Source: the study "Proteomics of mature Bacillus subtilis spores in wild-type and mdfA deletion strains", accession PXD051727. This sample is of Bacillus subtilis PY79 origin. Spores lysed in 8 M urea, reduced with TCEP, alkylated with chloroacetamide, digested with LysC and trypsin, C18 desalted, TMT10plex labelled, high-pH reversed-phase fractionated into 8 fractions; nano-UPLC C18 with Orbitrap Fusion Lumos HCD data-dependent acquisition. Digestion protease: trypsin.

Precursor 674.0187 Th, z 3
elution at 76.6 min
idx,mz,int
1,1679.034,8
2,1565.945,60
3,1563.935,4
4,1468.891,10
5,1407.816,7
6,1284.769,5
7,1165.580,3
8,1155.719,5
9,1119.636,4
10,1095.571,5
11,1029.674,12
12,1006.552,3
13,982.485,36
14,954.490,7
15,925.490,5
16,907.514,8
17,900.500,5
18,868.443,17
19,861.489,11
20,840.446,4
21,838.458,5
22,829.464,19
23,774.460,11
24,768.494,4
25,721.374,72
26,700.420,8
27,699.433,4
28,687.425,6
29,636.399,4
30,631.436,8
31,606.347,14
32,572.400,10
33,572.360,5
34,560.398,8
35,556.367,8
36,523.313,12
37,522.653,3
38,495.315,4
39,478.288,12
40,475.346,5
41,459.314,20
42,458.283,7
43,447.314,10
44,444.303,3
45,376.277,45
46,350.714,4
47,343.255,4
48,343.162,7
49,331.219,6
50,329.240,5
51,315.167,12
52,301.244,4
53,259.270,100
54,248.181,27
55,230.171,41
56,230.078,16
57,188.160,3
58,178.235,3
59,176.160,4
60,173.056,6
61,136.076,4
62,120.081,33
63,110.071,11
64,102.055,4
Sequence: (+229.16)-TFQDFNLSSDLM(+15.99)K(+229.16) [0.99]
Modified residues: a TMT 6/10/11-plex tag on the N-terminus, oxidation on M12 and a TMT 6/10/11-plex tag on K13; Molecular formula: C84[13C]8H144N18[15N]2O28S; Monoisotopic mass: 2019.0389 Da; Explained intensity: 48%; Backbone bonds with an ion: 11 of 12; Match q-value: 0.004; Organism: Bacillus subtilis; Order taken from the database: S9-D10
Matched peaks:
immonium F: 120.08
tag ion: 230.17
int. NLS: 315.17
b1: 331.22
y1: 376.28
y2-CH4SO: 459.31
b2: 478.29
y2: 523.31
y3-CH4SO: 572.40
b3: 606.35
y3: 636.40
y4-CH4SO: 687.43
b4: 721.37
y5-CH4SO: 774.46
y5: 838.46
a5: 840.45
y6-CH4SO: 861.49
b5: 868.44
y6: 925.49
a6: 954.49
b6: 982.49
b7: 1095.57
b8-NH3: 1165.58